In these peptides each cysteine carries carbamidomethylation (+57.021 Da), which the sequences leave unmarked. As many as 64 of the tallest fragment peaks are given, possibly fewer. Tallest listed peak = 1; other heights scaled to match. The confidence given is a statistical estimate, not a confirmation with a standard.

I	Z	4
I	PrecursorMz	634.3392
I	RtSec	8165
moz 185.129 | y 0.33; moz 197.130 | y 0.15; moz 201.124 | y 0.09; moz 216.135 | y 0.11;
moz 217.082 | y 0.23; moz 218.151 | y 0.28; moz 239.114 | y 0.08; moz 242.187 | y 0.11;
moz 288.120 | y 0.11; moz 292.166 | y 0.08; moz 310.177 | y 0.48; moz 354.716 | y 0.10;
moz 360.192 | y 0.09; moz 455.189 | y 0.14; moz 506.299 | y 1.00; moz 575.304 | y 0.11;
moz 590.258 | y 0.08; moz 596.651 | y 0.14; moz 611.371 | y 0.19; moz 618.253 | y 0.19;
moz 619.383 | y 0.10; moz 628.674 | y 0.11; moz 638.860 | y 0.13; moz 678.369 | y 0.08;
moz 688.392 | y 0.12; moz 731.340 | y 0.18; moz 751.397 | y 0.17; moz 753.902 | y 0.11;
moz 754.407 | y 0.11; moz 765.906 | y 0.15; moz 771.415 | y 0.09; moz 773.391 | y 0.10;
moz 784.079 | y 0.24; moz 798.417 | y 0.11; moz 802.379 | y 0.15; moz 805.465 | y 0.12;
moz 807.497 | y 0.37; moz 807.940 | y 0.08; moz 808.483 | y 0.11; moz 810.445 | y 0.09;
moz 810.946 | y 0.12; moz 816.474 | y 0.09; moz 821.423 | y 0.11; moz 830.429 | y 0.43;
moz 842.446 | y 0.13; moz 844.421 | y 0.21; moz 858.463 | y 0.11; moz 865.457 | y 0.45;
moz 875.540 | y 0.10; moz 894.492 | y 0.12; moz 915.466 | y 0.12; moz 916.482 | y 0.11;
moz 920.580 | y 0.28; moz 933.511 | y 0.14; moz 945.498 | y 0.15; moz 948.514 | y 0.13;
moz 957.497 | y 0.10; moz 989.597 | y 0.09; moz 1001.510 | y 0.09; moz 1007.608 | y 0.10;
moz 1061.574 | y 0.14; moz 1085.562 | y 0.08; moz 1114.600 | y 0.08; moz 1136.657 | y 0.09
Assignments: 310.177 [y2] | 506.299 [y4] | 619.383 [y5] | 805.465 [y6] | 933.511 [y7] | 1061.574 [y8] | 638.860 [y10^2+] | 753.902 [y12^2+] | 810.445 [y13^2+] | 948.514 [y15^2+] | 678.369 [y16^3+] | 784.079 [y19^3+] | 185.129 [b2] | 802.379 [b7] | 915.466 [b8] | 865.457 [b15^2+] | 292.166 [y2-H2O] | 916.482 [y7-NH3] | 858.463 [y14-NH3^2+] | 360.192 [internal-PVY] | 455.189 [internal-DTTH] | 754.407 [y12^2+ M+1] | 810.946 [y13^2+ M+1]
Proposed peptide: ALDTTHYILTESKQQWIPVYK
ID confidence: very high
Other candidates: none in contention
Molecular formula: C118H180N28O34
Error: +2.4 ppm
Intensity explained: 44%
Bond coverage: 13 of 20
Protein match: 2,3-bisphosphoglycerate-dependent phosphoglycerate mutase (gpmA, P65708)
Location: 61-81
Order taken from the database: A1-L2, D3-T5, T10-E11, S12-K13, P18-V19, Y20-K21

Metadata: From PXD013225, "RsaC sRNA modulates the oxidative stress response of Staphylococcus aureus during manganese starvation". Sample: Staphylococcus aureus. Cytoplasmic protein extracts from cells grown 6 h, trypsin digestion, label-free spectral count nanoLC-MS/MS (TripleTOF 5600 or Q Exactive), in triplicate. The sample: material: cytoplasmic proteins; method: label-free nanoLC-MS/MS. The protease here was trypsin.